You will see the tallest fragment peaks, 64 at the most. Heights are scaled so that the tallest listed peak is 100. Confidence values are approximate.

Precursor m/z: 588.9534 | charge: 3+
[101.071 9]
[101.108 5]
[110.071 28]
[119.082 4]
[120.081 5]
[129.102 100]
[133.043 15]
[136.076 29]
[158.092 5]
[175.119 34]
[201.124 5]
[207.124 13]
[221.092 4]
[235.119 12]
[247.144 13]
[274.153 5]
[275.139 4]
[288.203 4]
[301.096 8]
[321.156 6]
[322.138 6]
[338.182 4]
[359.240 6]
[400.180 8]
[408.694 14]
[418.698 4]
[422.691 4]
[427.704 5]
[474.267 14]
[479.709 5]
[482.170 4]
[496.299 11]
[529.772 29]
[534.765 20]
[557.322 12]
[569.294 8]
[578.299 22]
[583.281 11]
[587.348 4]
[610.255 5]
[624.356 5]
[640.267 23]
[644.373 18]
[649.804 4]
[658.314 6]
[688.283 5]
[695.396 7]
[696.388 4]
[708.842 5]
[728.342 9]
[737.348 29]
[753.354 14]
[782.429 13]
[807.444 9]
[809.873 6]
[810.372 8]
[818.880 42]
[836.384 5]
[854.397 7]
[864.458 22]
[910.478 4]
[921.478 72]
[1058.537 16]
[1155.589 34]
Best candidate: KYGTC[Carbamidomethyl]PHGGYGLGLER [firm, 99%]
Modifications: carbamidomethylation on C5
Monoisotopic mass: 1763.8413 Da
Protein match: Asparagine--tRNA ligase, cytoplasmic (NARS1, O43776)
Taxon: Homo sapiens
Residues the ladder does not order: G13-E15
Explained peaks: 175.119 y(1) | 474.267 y(4) | 587.348 y(5) | 644.373 y(6) | 864.458 y(8) | 921.478 y(9) | 1058.537 y(10) | 529.772 y(10)++ | 1155.589 y(11) | 578.299 y(11)++ | 658.314 y(12)++ | 708.842 y(13)++ | 737.348 y(14)++ | 818.880 y(15)++ | 422.691 b(7)++ | 479.709 b(9)++ | 158.092 y(1)-NH3 | 569.294 y(11)-H2O++ | 649.804 y(12)-NH3++ | 728.342 y(14)-H2O++ | 809.873 y(15)-H2O++ | 810.372 y(15)-NH3++ | 274.153 b(2)-H2O | 275.139 b(2)-NH3 | 101.108 a(1) | 583.281 prec-NH3+++ | 207.124 internal PH-CO | 221.092 internal YG | 235.119 internal PH | 322.138 internal YGT | 482.170 internal YGTC[Carbamidomethyl] | 110.071 Imm-H | 133.043 Imm-C(cam) | 136.076 Imm-Y

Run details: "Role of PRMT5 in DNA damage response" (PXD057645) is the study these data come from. The specimen is from Homo sapiens. The study examines PRMT5, a symmetric arginine dimethyltransferase, and its interacting nuclear and mitochondrial proteins in human cells, and evaluates arginine methylation of these partners. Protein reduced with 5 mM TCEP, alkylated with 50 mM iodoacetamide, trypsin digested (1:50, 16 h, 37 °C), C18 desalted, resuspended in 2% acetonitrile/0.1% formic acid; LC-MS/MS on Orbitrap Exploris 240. Recorded for this sample: treatment: untreated. Cleavage enzyme: trypsin. The spectra come from Orbitrap Exploris 240, and fragmentation was by HCD.